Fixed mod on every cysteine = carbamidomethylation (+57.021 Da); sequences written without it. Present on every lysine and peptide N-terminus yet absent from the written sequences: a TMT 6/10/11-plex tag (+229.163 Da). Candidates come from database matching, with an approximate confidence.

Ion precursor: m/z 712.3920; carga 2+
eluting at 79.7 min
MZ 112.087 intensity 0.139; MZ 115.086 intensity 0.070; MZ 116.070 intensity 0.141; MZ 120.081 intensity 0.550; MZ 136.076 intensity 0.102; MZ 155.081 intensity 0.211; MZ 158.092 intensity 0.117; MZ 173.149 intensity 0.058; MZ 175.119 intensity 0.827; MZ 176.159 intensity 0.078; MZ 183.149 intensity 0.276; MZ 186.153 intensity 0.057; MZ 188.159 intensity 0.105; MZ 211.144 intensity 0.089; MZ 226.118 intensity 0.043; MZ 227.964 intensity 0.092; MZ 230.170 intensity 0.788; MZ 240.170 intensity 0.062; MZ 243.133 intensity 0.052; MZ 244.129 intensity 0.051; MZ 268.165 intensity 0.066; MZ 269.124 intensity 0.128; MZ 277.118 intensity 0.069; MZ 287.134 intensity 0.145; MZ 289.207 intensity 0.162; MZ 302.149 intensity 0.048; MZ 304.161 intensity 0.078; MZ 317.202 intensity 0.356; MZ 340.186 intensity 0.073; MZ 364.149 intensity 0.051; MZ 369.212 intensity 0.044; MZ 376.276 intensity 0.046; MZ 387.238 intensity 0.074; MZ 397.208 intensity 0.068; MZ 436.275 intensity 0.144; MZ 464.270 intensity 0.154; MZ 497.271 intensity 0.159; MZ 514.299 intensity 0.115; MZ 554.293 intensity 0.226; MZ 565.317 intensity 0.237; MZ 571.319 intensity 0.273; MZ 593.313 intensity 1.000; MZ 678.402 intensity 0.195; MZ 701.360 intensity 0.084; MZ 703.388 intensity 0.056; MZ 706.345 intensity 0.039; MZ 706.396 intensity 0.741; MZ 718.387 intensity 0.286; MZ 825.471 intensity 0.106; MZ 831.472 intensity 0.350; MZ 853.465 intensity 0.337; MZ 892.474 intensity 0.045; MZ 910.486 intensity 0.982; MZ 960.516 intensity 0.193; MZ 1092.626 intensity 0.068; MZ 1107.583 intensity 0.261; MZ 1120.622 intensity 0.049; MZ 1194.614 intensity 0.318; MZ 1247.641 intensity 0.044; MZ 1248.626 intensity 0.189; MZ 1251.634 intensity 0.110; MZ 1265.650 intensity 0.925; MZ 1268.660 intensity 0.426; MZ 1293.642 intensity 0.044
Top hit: SFEIFGPIER
ID confidence: very strong, 99%
Modified residues: only the fixed ones
Theoretical neutral mass: 1422.7710 Da
Mass error: -1.1 ppm
Share of listed intensity explained: 76%
Precursor neutral mass: 1422.769 Da
Order not fixed by the main ion series: P7-I8
Ions assigned:
- 112.087: R-17 immonium
- 120.081: F immonium
- 155.081: int. GP
- 158.092: y1-17
- 175.119: y1
- 183.149: int. PI-28
- 211.144: int. PI
- 230.170: intact tag
- 243.133: int. EI
- 268.165: int. GPI
- 277.118: int. FE
- 287.134: y2-17
- 289.207: a1
- 302.149: int. FGP
- 304.161: y2
- 317.202: b1
- 340.186: int. PIE
- 397.208: int. GPIE
- 436.275: a2
- 464.270: b2
- 497.271: y4-17
- 514.299: y4
- 554.293: y9^2
- 565.317: a3
- 571.319: y5
- 593.313: b3
- 678.402: a4
- 701.360: y6-17
- 703.388: parent-18^2
- 706.396: b4
- 718.387: y6
- 825.471: a5
- 831.472: y7
- 853.465: b5
- 892.474: b6-18
- 910.486: b6
- 960.516: y8
- 1092.626: a8
- 1107.583: y9
- 1120.622: b8

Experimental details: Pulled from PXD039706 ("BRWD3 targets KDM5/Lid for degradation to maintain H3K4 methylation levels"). Sample origin: Drosophila melanogaster. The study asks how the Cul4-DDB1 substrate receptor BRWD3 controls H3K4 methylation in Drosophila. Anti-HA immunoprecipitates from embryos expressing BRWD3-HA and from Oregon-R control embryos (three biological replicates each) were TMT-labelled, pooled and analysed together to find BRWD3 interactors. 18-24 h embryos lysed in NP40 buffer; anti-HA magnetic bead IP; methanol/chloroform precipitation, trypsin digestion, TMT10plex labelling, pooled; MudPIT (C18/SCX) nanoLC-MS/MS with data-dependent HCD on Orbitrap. Recorded for this sample: material: embryos; time: 18-24 h after egg laying; extract: anti-HA immunoprecipitation; mixed conditions: BRWD3-HA IP and Oregon-R control IP, 3 replicates each. Proteolytic enzyme: trypsin. Spectra from Orbitrap Fusion, fragmentation method HCD.